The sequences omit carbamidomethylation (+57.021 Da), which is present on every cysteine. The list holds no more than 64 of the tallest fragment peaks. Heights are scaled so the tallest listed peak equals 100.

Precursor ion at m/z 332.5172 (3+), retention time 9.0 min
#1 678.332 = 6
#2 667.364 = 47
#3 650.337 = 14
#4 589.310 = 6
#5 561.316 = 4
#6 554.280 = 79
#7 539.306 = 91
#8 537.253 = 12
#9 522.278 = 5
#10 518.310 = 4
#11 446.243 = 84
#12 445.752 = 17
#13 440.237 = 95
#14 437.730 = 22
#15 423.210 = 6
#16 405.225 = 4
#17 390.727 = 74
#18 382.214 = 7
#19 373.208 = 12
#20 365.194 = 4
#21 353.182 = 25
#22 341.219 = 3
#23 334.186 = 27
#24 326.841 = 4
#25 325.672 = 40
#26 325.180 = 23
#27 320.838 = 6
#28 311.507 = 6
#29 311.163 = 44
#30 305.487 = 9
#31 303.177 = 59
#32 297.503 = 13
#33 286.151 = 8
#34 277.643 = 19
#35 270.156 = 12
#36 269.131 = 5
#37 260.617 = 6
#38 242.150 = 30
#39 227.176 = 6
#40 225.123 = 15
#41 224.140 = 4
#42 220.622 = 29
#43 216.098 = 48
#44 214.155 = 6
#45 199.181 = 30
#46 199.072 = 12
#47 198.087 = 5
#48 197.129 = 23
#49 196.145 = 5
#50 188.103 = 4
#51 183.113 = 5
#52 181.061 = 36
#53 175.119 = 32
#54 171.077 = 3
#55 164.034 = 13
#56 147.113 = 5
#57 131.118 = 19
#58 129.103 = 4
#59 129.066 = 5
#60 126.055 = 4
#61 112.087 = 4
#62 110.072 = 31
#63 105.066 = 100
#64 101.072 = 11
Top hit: SQLINHQR
Probability: 55%
Could also be: SQLQVHQR, probability 35%
The evidence is split between these peptides.
Measured neutral mass: 994.530 Da
Matched peaks (best match):
#1 678.332 = 6 <?>
#2 667.364 = 47 <y(5)>
#3 650.337 = 14 <y(5)-NH3>
#4 589.310 = 6 <?>
#5 561.316 = 4 <?>
#6 554.280 = 79 <y(4)>
#7 539.306 = 91 <?>
#8 537.253 = 12 <y(4)-NH3>
#9 522.278 = 5 <?>
#10 518.310 = 4 <?>
#11 446.243 = 84 <y(7)-NH3 2+>
#12 445.752 = 17 <?>
#13 440.237 = 95 <y(3)>
#14 437.730 = 22 <?>
#15 423.210 = 6 <y(3)-NH3>
#16 405.225 = 4 <?>
#17 390.727 = 74 <y(6) 2+>
#18 382.214 = 7 <y(6)-NH3 2+>
#19 373.208 = 12 <?>
#20 365.194 = 4 <int(INH)>
#21 353.182 = 25 <?>
#22 341.219 = 3 <int(LIN)>
#23 334.186 = 27 <y(5) 2+>
#24 326.841 = 4 <precursor-NH3 3+>
#25 325.672 = 40 <y(5)-NH3 2+>
#26 325.180 = 23 <?>
#27 320.838 = 6 <?>
#28 311.507 = 6 <?>
#29 311.163 = 44 <?>
#30 305.487 = 9 <?>
#31 303.177 = 59 <y(2)>
#32 297.503 = 13 <?>
#33 286.151 = 8 <y(2)-NH3>
#34 277.643 = 19 <y(4) 2+>
#35 270.156 = 12 <?>
#36 269.131 = 5 <y(4)-NH3 2+>
#37 260.617 = 6 <?>
#38 242.150 = 30 <int(QL)>
#39 227.176 = 6 <int(LI)>
#40 225.123 = 15 <?>
#41 224.140 = 4 <?>
#42 220.622 = 29 <y(3) 2+>
#43 216.098 = 48 <b(2)>
#44 214.155 = 6 <int(QL-CO)>
#45 199.181 = 30 <int(LI-CO)>
#46 199.072 = 12 <b(2)-NH3>
#47 198.087 = 5 <b(2)-H2O>
#48 197.129 = 23 <?>
#49 196.145 = 5 <?>
#50 188.103 = 4 <a(2)>
#51 183.113 = 5 <?>
#52 181.061 = 36 <?>
#53 175.119 = 32 <y(1)>
#54 171.077 = 3 <?>
#55 164.034 = 13 <?>
#56 147.113 = 5 <?>
#57 131.118 = 19 <?>
#58 129.103 = 4 <?>
#59 129.066 = 5 <?>
#60 126.055 = 4 <?>
#61 112.087 = 4 <immonium R-NH3>
#62 110.072 = 31 <immonium H>
#63 105.066 = 100 <?>
#64 101.072 = 11 <immonium Q>

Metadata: Taxon: Homo sapiens. Recorded for this sample: strain: U2OS; material: cells; method: Q Exactive HF; fraction: F3. Digestion was done with trypsin. Peptides were fragmented with HCD.